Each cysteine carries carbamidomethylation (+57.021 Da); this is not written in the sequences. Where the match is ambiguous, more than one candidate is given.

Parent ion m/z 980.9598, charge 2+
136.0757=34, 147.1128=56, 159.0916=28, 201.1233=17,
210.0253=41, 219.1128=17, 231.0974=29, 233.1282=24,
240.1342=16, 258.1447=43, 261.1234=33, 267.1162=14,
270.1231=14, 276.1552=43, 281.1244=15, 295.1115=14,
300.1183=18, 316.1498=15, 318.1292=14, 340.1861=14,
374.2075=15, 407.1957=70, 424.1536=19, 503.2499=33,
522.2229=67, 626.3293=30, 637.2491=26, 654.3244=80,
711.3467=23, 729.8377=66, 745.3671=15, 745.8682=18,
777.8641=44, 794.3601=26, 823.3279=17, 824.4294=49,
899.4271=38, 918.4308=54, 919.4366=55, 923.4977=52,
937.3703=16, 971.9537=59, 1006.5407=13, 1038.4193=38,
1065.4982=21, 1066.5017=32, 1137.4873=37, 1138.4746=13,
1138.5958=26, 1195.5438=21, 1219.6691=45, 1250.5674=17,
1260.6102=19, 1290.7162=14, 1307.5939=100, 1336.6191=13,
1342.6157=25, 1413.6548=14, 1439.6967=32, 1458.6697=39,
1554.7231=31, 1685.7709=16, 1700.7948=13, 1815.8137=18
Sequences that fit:
1. YPIEHGIVTNWDEMEK, 60%
2. YPIEHGIVTNWEDMEK, 25%
These differ by one swap of neighbours.
Precursor neutral mass: 1959.905 Da
Interpreted peaks, assuming the first:
136.0757=34 (imm Y), 147.1128=56 (y1), 159.0916=28 (imm W), 201.1233=17 (?),
210.0253=41 (?), 219.1128=17 (?), 231.0974=29 (?), 233.1282=24 (a2),
240.1342=16 (?), 258.1447=43 (y2-H2O), 261.1234=33 (b2), 267.1162=14 (?),
270.1231=14 (?), 276.1552=43 (y2), 281.1244=15 (?), 295.1115=14 (?),
300.1183=18 (?), 316.1498=15 (?), 318.1292=14 (?), 340.1861=14 (internal PIE),
374.2075=15 (b3), 407.1957=70 (y3), 424.1536=19 (?), 503.2499=33 (b4),
522.2229=67 (?), 626.3293=30 (?), 637.2491=26 (?), 654.3244=80 (?),
711.3467=23 (?), 729.8377=66 (y12++), 745.3671=15 (?), 745.8682=18 (?),
777.8641=44 (b13++), 794.3601=26 (y13++), 823.3279=17 (?), 824.4294=49 (?),
899.4271=38 (y15++), 918.4308=54 (?), 919.4366=55 (?), 923.4977=52 (?),
937.3703=16 (?), 971.9537=59 (prec-H2O++), 1006.5407=13 (?), 1038.4193=38 (?),
1065.4982=21 (?), 1066.5017=32 (?), 1137.4873=37 (?), 1138.4746=13 (?),
1138.5958=26 (?), 1195.5438=21 (?), 1219.6691=45 (?), 1250.5674=17 (?),
1260.6102=19 (?), 1290.7162=14 (?), 1307.5939=100 (?), 1336.6191=13 (?),
1342.6157=25 (?), 1413.6548=14 (?), 1439.6967=32 (?), 1458.6697=39 (y12),
1554.7231=31 (b13), 1685.7709=16 (b14), 1700.7948=13 (y14), 1815.8137=18 (?)

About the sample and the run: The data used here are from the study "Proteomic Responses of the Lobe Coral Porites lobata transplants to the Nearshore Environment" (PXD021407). The sample analysed here came from Porites lobata. The sample: material: coral fragment; extract: host S9 post-mitochondrial protein fraction, tryptic digest. The protein sample was treated with trypsin for digestion. How were the spectra acquired? On Q Exactive, using HCD.